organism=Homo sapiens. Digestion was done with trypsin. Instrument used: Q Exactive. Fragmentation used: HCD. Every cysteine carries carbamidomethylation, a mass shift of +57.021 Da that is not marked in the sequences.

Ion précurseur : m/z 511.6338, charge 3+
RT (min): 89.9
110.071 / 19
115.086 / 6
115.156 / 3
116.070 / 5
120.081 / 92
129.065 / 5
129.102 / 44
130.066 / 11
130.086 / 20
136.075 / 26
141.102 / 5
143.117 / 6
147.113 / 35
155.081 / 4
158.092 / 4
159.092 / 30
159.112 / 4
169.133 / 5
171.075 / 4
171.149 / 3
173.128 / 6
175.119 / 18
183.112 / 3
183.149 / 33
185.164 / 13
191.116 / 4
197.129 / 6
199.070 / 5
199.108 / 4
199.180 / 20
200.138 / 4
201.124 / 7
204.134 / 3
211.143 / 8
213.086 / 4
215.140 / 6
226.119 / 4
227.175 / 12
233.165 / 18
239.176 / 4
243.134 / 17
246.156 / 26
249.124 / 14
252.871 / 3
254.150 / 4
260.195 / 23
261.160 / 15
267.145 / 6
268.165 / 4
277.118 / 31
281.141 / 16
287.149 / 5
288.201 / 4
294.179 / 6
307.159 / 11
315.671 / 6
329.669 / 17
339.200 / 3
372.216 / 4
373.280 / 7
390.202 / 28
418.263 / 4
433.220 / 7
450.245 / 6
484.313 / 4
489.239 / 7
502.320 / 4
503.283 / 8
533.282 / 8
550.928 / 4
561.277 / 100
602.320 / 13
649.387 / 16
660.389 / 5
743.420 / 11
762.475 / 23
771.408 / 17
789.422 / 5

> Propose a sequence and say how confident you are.
FREQPLLFELLK
Confidence in the match: 0.99

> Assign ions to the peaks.
imm(F)	120.081
y1-H2O	129.102
y1-NH3	130.086
y1	147.113
y2	260.195
b4 2+	281.141
b2-NH3	287.149
b5 2+	329.669
int QPL	339.200
y3	373.280
int LFE	390.202
b3	433.220
y4-H2O	484.313
y4	502.320
int LLFE	503.283
a4	533.282
b4	561.277
y5	649.387
a6	743.420
y6	762.475
b6	771.408

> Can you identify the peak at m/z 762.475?
The ion y6 gives the peak at m/z 762.475; it corresponds to the last 6 residues (LFELLK), charge 1+.